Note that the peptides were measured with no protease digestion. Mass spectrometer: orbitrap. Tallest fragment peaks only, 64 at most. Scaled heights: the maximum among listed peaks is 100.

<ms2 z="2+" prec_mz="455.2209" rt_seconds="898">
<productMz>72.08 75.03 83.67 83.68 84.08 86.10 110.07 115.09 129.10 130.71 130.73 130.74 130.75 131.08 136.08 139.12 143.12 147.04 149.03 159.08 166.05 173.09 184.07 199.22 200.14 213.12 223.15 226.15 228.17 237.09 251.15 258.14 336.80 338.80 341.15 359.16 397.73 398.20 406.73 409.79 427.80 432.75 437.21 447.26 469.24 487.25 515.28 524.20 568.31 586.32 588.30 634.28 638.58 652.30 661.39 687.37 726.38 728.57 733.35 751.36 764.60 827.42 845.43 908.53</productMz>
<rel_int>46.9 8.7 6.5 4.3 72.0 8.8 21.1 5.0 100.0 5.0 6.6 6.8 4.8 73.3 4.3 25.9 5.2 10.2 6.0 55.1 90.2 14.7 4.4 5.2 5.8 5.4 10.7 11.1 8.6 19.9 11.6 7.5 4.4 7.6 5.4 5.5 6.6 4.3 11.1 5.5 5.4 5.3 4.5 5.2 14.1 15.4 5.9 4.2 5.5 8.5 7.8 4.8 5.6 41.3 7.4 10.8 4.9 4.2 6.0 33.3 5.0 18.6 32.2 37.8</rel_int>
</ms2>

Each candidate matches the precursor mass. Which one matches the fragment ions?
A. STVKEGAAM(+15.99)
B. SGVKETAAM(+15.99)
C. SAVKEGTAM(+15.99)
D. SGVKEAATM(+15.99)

Answer: C
Matches (b and y ions) = 2 for A, 2 for B, 8 for C and 1 for D.

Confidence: very high, 99%
Assigned peaks:
y1+: 166.05
y2+: 237.09
y5+: 524.20
y6+: 652.30
y7+: 751.36
b2+: 159.08
b3+: 258.14
b5+: 515.28
y2-CH4SO+: 173.09
y6-CH4SO+: 588.30
y6-H2O+: 634.28
y7-CH4SO+: 687.37
y7-H2O+: 733.35
b8-H2O+: 726.38
a2+: 131.08
int. EGTA: 359.16
immonium V: 72.08
immonium K-NH3: 84.08